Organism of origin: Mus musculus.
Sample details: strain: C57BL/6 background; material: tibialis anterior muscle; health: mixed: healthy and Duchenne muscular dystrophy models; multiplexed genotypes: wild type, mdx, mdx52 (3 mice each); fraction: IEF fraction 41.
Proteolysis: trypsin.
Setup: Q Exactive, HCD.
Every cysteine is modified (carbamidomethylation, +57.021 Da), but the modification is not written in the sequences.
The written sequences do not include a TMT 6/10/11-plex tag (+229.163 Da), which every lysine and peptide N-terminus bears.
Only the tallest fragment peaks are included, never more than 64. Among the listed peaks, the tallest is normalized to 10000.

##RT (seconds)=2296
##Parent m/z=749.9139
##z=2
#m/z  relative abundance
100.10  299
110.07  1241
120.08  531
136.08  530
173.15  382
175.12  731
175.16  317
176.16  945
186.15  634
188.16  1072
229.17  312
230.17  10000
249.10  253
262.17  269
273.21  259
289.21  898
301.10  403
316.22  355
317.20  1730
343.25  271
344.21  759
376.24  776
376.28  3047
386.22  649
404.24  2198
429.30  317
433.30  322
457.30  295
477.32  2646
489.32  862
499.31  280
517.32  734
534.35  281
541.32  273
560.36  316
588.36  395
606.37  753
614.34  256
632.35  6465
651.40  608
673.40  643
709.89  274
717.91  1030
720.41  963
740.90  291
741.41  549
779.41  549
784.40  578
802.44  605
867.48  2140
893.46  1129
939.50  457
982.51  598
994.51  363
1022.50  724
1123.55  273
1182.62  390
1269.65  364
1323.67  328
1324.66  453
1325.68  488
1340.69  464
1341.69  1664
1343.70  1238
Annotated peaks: Imm-F (120.08); cleaved tag (230.17); a(1) (289.21); b(1) (317.20); a(2) (376.24); y(1) (376.28); b(2)-H2O (386.22); b(2) (404.24); y(2) (477.32); a(3) (489.32); b(3)-H2O (499.31); b(3) (517.32); y(3)-H2O (588.36); y(3) (606.37); b(4)-H2O (614.34); b(4) (632.35); y(4) (720.41); p-H2O^2 (740.90); p-NH3^2 (741.41); b(5) (779.41); y(5) (867.48); b(6) (893.46); y(6) (982.51); a(7) (994.51); b(7) (1022.50); b(8) (1123.55); y(8) (1182.62)
Candidate sequences:
1. SSLDFNETK, probability 99%
Modified residues: only the fixed ones; Chemical formula: C60[13C]8H109N13[15N]2O22; Monoisotopic mass: 1497.8081 Da; Mass error: +3.5 ppm; Backbone bonds with an ion: 8 of 8; Protein's organism: Mus musculus; Measured neutral mass: 1497.813 Da; Stretches of unproven order: none